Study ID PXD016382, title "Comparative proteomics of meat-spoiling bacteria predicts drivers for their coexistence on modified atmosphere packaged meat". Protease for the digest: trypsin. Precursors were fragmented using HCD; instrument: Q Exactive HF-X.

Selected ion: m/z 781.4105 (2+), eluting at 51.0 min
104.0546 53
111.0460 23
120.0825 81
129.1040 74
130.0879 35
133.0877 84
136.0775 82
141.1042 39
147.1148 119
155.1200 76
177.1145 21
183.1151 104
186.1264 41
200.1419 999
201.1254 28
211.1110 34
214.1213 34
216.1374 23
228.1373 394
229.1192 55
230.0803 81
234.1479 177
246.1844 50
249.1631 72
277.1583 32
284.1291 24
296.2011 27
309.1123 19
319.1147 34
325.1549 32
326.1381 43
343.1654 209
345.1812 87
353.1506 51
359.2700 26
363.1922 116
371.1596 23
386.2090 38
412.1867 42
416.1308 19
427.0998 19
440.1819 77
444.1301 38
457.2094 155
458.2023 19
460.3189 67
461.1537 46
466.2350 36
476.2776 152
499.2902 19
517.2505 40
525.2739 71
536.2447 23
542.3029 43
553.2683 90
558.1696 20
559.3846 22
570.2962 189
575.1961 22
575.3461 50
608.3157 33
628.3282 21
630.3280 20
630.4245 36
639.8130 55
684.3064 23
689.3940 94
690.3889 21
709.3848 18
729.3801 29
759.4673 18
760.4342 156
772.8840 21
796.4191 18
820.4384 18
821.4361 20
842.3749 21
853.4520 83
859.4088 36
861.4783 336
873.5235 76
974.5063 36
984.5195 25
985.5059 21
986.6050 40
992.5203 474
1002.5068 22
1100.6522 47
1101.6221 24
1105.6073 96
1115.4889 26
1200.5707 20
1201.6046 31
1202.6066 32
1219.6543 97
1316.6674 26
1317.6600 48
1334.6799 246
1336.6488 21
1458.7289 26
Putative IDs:
1. NIDNLMTANVIESK [0.99]
Elemental formula: C65H112N18O24S
Backbone bonds with an ion: 12 of 13
What each peak is: imm M = 104.0546; y1-H2O = 129.1040; y1-NH3 = 130.0879; y1 = 147.1148; internal NV-CO = 186.1264; a2 = 200.1419; internal ID-CO = 201.1254; b2-NH3 = 211.1110; internal NV = 214.1213; y2-H2O = 216.1374; b2 = 228.1373; internal ID = 229.1192; internal DN = 230.0803; y2 = 234.1479; b3-H2O = 325.1549; b3-NH3 = 326.1381; b3 = 343.1654; y3-H2O = 345.1812; y3 = 363.1922; internal TANV = 386.2090; b4-NH3 = 440.1819; b4 = 457.2094; y4 = 476.2776; a5 = 542.3029; b5-NH3 = 553.2683; b5 = 570.2962; y5 = 575.3461; b6-NH3 = 684.3064; y6 = 689.3940; y7 = 760.4342; y8 = 861.4783; y9-H2O = 974.5063; y9 = 992.5203; y10 = 1105.6073; y11 = 1219.6543; y12-H2O = 1316.6674; y12-NH3 = 1317.6600; y12 = 1334.6799